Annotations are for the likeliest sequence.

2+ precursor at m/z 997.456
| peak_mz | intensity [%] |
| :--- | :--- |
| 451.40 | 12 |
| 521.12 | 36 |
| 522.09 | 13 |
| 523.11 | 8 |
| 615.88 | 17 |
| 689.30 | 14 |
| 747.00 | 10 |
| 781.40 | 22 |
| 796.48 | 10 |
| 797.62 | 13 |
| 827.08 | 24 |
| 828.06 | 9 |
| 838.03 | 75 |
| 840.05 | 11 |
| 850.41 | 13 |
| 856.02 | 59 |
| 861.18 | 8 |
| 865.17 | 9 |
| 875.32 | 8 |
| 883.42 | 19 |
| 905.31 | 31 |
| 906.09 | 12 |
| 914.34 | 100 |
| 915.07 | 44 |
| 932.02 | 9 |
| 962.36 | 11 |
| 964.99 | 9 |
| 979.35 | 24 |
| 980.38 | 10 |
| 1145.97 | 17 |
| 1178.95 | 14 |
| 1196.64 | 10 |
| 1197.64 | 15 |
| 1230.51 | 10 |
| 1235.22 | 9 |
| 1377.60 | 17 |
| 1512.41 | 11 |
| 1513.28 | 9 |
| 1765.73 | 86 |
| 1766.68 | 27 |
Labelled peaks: b8 at 1230.51, b9 at 1377.60, b12 at 1765.73, b12 M+1 at 1766.68
Candidate: [TMTpro]-VYDAC[Carbamidomethyl]MDAFDC[Carbamidomethyl]LPL, low
Neutral mass: 1992.897 Da

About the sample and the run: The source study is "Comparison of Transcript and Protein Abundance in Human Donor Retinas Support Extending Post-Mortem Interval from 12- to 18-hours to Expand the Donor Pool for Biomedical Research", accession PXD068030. Sample source (organism): Homo sapiens. Experimental condition: material: retina (macular punch inferior to fovea); mixed in multiplex: post-mortem interval 12 h and 18 h, 7 donors; fraction: high pH fraction 22% acetonitrile. Cleavage enzyme: trypsin. Recorded with CID fragmentation (instrument: Orbitrap Eclipse). Fragment masses are of low resolution, good to about 0.5 m/z.